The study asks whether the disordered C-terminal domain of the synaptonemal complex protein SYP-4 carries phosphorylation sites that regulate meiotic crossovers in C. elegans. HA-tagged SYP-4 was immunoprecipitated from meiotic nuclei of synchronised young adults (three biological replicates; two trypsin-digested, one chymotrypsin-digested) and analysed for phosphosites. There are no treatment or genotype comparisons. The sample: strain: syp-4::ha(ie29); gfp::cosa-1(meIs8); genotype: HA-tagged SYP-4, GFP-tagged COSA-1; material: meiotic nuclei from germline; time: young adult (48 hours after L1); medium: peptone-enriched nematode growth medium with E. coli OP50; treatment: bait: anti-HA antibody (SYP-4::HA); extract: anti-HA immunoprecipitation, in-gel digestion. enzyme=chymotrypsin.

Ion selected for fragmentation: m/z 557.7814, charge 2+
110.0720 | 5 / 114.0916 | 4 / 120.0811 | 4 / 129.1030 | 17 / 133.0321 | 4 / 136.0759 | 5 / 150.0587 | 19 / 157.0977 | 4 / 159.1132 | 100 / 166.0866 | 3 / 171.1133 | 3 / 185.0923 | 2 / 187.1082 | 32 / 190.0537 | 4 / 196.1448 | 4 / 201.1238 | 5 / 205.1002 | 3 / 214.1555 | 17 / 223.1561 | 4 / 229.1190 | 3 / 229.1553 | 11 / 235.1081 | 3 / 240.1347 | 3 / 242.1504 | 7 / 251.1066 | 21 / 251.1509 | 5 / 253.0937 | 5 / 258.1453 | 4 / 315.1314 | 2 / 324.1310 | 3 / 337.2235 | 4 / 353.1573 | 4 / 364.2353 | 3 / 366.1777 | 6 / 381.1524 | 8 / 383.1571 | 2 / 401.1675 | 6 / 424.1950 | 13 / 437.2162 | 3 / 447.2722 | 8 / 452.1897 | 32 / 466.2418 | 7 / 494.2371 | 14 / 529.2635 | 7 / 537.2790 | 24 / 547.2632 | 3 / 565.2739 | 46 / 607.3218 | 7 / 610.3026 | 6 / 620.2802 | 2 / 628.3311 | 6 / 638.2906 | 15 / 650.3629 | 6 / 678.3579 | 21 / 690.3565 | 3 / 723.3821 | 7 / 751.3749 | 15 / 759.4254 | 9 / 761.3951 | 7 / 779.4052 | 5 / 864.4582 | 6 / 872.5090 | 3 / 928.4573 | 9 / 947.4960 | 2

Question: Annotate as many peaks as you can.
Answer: {"110.0720": "immonium H", "150.0587": "y1", "159.1132": "a2", "187.1082": "b2", "240.1347": "b3-H2O", "251.1066": "y2", "258.1453": "b3", "315.1314": "internal-AGAD", "324.1310": "internal-ADH", "364.2353": "internal-HII", "366.1777": "internal-DHI", "381.1524": "internal-GADH", "437.2162": "internal-ADHI", "620.2802": "b7-H2O", "638.2906": "b7", "723.3821": "a8", "751.3749": "b8", "864.4582": "b9", "928.4573": "y9", "947.4960": "b10-H2O"}

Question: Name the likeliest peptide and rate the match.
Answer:
* SVAGADHIITM: 0.99